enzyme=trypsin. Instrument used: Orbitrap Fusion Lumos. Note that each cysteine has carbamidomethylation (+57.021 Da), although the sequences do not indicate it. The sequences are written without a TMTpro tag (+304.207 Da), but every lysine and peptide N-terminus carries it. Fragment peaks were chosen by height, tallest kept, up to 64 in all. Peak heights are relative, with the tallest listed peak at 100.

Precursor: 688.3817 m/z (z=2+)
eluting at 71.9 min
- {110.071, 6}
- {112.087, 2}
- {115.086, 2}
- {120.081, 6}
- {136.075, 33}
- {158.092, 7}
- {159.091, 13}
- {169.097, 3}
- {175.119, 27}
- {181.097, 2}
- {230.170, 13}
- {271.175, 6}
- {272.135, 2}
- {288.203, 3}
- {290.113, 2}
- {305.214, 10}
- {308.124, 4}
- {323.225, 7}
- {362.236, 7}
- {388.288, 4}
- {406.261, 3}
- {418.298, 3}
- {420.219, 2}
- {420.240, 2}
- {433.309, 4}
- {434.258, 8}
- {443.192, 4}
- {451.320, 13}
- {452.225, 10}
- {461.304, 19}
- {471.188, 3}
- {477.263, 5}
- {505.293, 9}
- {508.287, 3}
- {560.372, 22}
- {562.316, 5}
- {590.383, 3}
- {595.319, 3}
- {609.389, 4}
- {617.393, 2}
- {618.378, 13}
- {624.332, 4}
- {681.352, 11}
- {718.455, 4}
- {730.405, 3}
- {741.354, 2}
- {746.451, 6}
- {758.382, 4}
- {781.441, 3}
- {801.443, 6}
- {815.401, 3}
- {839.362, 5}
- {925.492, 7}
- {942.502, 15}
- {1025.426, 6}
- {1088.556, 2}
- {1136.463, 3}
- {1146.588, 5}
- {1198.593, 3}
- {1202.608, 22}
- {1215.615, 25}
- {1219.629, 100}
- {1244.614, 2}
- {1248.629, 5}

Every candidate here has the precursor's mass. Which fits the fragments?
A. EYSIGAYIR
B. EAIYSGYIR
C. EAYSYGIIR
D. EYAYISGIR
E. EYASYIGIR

Candidate B.

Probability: 99%
Fragment annotation: immonium R-NH3 at 112.087, immonium Y at 136.075, y1-NH3 at 158.092, y1 at 175.119, y2-NH3 at 271.175, y2 at 288.203, YSG-H2O internal at 290.113, cleaved tag at 305.214, YSG internal at 308.124, a1 at 406.261, b1 at 434.258, YSGY internal at 471.188, b2 at 505.293, y4 at 508.287, a3 at 590.383, y5 at 595.319, b3 at 618.378, y6-NH3 at 741.354, y6 at 758.382, b4 at 781.441, b6 at 925.492, y8 at 942.502, b7 at 1088.556